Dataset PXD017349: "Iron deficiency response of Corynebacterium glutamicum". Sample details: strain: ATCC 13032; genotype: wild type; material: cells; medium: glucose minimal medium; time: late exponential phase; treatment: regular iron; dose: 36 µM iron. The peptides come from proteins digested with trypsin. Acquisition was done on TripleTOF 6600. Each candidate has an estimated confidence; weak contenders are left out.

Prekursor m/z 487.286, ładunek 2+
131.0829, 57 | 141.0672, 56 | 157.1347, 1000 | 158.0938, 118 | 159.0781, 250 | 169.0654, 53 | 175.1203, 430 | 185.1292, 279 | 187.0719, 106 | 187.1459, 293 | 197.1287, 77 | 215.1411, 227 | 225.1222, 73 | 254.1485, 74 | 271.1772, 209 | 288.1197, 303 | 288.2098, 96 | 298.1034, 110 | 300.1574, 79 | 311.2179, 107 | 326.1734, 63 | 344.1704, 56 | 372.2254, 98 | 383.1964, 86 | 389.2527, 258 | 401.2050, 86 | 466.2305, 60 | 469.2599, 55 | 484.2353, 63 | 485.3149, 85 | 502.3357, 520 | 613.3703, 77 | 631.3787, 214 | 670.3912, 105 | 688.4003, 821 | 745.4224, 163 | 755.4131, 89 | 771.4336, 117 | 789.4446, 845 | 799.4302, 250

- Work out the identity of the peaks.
  a2 157.1347, y7 789.4446, y6 688.4003, y4 502.3357, y1 175.1203, TGE internal 288.1197, LT-CO internal 187.1459, b2 185.1292, y3 389.2527, TG internal 159.0781, LT internal 215.1411, y5 631.3787, y2-NH3 271.1772, y1-NH3 158.0938, y7-H2O 771.4336, GE internal 187.0719, y6-H2O 670.3912, y3-NH3 372.2254, LTGE internal 401.2050, y4-NH3 485.3149, GEL internal 300.1574, y5-H2O 613.3703, LT-H2O internal 197.1287, TG-CO internal 131.0829, TG-H2O internal 141.0672

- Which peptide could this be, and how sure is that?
  ALTGELTLR 99%

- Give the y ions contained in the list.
  y1, y3, y4, y5, y6 and y7.

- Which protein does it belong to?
  Uncharacterized protein Cgl2355/cg2587 (Cgl2355, P0C1E8), residues 275 to 283.